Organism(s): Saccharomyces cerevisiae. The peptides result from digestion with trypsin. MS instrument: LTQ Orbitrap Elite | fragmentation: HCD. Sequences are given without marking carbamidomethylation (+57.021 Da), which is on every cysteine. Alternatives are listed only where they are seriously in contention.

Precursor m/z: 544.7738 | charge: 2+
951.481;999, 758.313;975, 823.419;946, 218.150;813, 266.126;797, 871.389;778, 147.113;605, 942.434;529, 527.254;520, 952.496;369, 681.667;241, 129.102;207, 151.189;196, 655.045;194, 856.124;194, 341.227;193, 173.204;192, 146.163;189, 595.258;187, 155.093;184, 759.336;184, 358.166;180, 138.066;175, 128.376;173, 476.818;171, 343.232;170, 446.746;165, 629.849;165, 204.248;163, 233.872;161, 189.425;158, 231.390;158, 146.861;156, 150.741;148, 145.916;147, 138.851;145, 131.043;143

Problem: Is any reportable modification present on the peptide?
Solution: No modifications to list.

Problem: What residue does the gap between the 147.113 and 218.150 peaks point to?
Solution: Gap of 71.037 observed, consistent with residue mass 71.037 for alanine (A).

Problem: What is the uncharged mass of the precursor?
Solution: A neutral mass of 1087.533 Da follows from (m/z − 1.00728) × 2.

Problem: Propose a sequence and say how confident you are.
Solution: HQEAEYLAK
Estimated probability: 99%

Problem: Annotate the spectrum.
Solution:
* 129.102 = y1-H2O
* 147.113 = y1
* 218.150 = y2
* 266.126 = b2
* 758.313 = b6
* 823.419 = y7
* 871.389 = b7
* 942.434 = b8
* 951.481 = y8

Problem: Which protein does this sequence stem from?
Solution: Rotenone-insensitive NADH-ubiquinone oxidoreductase, mitochondrial (NDI1, P32340), residues 397 to 405.

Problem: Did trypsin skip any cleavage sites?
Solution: Zero.

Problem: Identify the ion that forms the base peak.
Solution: It is y8 at m/z 951.481: the last 8 residues (QEAEYLAK), charge 1+.